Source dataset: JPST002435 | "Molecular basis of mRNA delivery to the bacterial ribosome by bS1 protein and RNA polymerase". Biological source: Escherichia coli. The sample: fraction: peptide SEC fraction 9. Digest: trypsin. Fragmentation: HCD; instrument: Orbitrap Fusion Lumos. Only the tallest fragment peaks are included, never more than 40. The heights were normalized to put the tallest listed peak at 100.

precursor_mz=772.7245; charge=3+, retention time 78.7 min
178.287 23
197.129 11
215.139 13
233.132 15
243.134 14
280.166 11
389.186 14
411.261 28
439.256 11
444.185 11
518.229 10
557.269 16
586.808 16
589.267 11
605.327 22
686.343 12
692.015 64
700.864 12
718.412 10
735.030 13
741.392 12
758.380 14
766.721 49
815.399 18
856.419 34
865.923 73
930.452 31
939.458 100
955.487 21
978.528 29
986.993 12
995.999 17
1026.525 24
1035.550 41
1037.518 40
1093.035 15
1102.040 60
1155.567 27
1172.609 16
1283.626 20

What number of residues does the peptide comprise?
The peptide is 20 residues long.

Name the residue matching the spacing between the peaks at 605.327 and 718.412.
The difference is 113.085, which corresponds to leucine or isoleucine (L/I), residue mass 113.084.

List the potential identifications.
IET(-18.01)LFTNDLDHGPYISETLR
Chance of being right: 85%

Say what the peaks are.
* 197.129 = internal-T(-18.01)L
* 215.139 = a2
* 243.134 = b2
* 411.261 = a4
* 439.256 = b4
* 586.808 = y10^2
* 605.327 = y5
* 692.015 = y18^3
* 700.864 = y12^2
* 718.412 = y6
* 735.030 = y19^3
* 758.380 = y13^2
* 766.721 = precursor-H2O^3
* 815.399 = y14^2
* 856.419 = b15^2
* 865.923 = y15^2
* 930.452 = y16-H2O^2
* 939.458 = y16^2
* 978.528 = y8
* 986.993 = y17-H2O^2
* 995.999 = y17^2
* 1035.550 = y9
* 1037.518 = y18^2
* 1093.035 = y19-H2O^2
* 1102.040 = y19^2
* 1172.609 = y10